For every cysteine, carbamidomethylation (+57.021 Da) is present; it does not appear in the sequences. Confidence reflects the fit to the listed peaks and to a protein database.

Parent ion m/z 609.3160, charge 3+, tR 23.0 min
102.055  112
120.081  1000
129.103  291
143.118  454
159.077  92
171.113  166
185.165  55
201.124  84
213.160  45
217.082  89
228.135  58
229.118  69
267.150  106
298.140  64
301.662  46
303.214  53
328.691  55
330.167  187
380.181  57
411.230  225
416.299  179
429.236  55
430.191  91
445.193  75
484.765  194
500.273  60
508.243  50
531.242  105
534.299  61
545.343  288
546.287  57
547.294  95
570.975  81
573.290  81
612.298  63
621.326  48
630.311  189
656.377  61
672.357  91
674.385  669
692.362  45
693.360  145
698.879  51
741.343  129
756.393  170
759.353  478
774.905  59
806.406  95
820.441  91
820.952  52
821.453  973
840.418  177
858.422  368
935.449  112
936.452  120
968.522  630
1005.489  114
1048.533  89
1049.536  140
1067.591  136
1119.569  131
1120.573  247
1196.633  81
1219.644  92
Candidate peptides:
#1 DAKDTVEVFFEEIRK 0.99
Modifications: none; Explained intensity: 75%; Bonds covered: 14 of 14; Protein: Integration host factor subunit alpha (ihfA, Q9KSN4); Residues: 22-36; Organism: Vibrio cholerae; Measured neutral mass: 1824.926 Da; Order not fixed by the main ion series: none
Labelled peaks:
102.055  112 <Imm-E>
120.081  1000 <Imm-F>
129.103  291 <y1-H2O>
143.118  454 <?>
159.077  92 <a2>
171.113  166 <?>
185.165  55 <?>
201.124  84 <int(TV)>
213.160  45 <?>
217.082  89 <int(DT)>
228.135  58 <?>
229.118  69 <int(VE)>
267.150  106 <?>
298.140  64 <b3-NH3>
301.662  46 <?>
303.214  53 <y2>
328.691  55 <y5-H2O++>
330.167  187 <int(TVE)>
380.181  57 <b7++>
411.230  225 <y6++>
416.299  179 <y3>
429.236  55 <int(TVEV)>
430.191  91 <b4>
445.193  75 <int(DTVE)>
484.765  194 <y7++>
500.273  60 <?>
508.243  50 <?>
531.242  105 <b5>
534.299  61 <y8++>
545.343  288 <y4>
546.287  57 <?>
547.294  95 <y13+++>
570.975  81 <y14+++>
573.290  81 <?>
612.298  63 <b6-H2O>
621.326  48 <?>
630.311  189 <b6>
656.377  61 <y5-H2O>
672.357  91 <?>
674.385  669 <y5>
692.362  45 <?>
693.360  145 <?>
698.879  51 <y11++>
741.343  129 <b7-H2O>
756.393  170 <y12++>
759.353  478 <b7>
774.905  59 <?>
806.406  95 <?>
820.441  91 <y13++>
820.952  52 <?>
821.453  973 <y6>
840.418  177 <b14++>
858.422  368 <b8>
935.449  112 <?>
936.452  120 <?>
968.522  630 <y7>
1005.489  114 <b9>
1048.533  89 <?>
1049.536  140 <?>
1067.591  136 <y8>
1119.569  131 <?>
1120.573  247 <?>
1196.633  81 <y9>
1219.644  92 <?>

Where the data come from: The analysed material came from Vibrio cholerae O1 biovar El Tor str. N16961. Recorded for this sample: strain: N16961; material: membrane fraction; fraction: gel band 10. The proteins underwent trypsin digestion. These spectra were measured on Orbitrap Fusion Lumos.